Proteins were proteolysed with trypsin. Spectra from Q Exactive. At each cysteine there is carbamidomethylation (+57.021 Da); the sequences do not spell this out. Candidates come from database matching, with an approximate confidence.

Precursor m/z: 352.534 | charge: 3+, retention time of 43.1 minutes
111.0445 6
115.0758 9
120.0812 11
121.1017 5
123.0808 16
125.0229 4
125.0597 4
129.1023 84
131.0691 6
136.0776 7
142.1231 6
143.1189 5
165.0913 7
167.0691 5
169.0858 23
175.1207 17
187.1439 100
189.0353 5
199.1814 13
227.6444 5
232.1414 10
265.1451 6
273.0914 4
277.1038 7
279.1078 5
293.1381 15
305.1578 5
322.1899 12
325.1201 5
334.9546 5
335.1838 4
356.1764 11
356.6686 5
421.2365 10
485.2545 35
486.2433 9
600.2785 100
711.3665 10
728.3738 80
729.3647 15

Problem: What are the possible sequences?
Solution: {"TIIKDYFR": "99%"}

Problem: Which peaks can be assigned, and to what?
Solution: 120.0812 [imm(F)]; 136.0776 [imm(Y)]; 175.1207 [y1]; 187.1439 [a2]; 305.1578 [y2-17]; 322.1899 [y2]; 356.1764 [y5-17^2]; 421.2365 [y6^2]; 485.2545 [y3]; 600.2785 [y4]; 728.3738 [y5]

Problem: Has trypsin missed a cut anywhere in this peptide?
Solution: 1 found, after K4.

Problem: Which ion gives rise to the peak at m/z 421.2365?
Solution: Peak at m/z 421.2365, assigned y6^2: the last 6 residues (IKDYFR), charge 2+.

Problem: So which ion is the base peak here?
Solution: The peak at m/z 187.1439 comes from a2, that is, the first 2 residues (TI), charge 1+, minus CO.